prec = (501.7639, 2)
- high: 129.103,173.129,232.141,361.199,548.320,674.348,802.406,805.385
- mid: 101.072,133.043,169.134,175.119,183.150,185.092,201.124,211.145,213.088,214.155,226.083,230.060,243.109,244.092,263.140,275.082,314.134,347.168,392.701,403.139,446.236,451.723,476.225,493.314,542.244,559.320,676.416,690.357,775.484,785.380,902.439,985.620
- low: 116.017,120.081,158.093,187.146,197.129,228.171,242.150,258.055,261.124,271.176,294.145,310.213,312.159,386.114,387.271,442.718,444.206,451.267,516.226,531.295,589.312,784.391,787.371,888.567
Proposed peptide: SLQDIVDGR 99%
PTMs: none
Precursor mass error: -0.9 ppm
Explained intensity: 36%
Cleavages seen: 7 of 8
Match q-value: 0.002
Termini: one end was not made by the enzyme
Fragment matches: 175.12 y1, 232.14 y2, 347.17 y3, 446.24 y4, 559.32 y5, 674.35 y6, 802.41 y7, 201.12 b2, 444.21 b4, 158.09 y1-NH3, 784.39 y7-H2O, 785.38 y7-NH3, 392.70 y7-H2O 2+, 312.16 b3-NH3, 173.13 a2, 101.07 immonium Q

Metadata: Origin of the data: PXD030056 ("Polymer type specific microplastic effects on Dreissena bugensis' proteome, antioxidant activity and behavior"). The sample derives from Dreissena rostriformis bugensis. Experimental condition: material: digestive gland. The proteins underwent trypsin digestion. Instrument used: Q Exactive HF-X.